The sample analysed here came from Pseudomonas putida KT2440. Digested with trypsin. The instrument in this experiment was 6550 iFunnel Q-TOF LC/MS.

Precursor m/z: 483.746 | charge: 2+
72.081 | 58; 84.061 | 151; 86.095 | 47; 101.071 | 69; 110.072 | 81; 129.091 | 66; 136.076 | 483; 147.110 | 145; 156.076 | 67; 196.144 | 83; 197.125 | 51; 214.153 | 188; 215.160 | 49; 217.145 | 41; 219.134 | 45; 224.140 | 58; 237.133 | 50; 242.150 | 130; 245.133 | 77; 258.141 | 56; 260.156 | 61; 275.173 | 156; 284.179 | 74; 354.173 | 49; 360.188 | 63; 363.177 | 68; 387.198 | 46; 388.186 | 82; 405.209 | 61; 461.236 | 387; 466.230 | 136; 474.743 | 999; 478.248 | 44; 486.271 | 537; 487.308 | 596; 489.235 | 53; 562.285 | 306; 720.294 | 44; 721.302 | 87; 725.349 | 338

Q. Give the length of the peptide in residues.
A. 8 residues.

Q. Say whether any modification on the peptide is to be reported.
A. None.

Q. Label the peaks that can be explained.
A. 147.110 y1; 275.173 y2; 461.236 y4; 562.285 y5; 725.349 y6; 363.177 y6^2; 242.150 b2; 405.209 b3; 258.141 y2-17; 354.173 y6-18^2; 224.140 b2-18; 387.198 b3-18; 388.186 b3-17; 489.235 b4-17; 101.071 a1; 214.153 a2; 474.743 parent-18^2; 86.095 imm L/I; 136.076 imm Y

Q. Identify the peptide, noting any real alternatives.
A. QLYTGEQK
Probability: 99%

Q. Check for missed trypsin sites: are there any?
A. Missed sites: 0.